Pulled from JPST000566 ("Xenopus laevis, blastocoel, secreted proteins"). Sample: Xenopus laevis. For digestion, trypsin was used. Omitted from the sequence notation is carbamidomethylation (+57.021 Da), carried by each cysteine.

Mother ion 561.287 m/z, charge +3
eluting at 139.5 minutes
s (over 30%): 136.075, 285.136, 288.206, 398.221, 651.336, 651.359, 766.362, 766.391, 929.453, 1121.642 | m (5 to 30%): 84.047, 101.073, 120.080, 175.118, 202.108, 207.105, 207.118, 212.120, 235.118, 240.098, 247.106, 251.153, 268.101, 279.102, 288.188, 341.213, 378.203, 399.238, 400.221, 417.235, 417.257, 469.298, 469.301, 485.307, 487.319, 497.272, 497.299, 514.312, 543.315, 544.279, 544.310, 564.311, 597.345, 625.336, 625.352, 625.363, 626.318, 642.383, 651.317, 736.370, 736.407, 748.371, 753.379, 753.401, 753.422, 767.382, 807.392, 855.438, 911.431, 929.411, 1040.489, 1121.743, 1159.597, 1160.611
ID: FHLVQQYDSFELR (prob. 0.99)
Modifications: none
Formula: C78H112N20O22
Monoisotopic mass: 1680.8260 Da
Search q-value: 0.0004
Neutral mass: 1680.839 Da
Residues the ladder does not order: F1-H2
Explained peaks:
175.118: y1
288.206: y2
417.235: y3
564.311: y4
651.336: y5
766.362: y6
929.453: y7
285.136: b2
398.221: b3
497.299: b4
625.352: b5
753.401: b6
399.238: y3-H2O
400.221: y3-NH3
748.371: y6-H2O
911.431: y7-H2O
1040.489: y8-NH3
736.370: b6-NH3
469.298: a4
597.345: a5
251.153: internal HL
279.102: internal YD
341.213: internal LVQ
84.047: E-H2O immonium
101.073: Q immonium
120.080: F immonium
136.075: Y immonium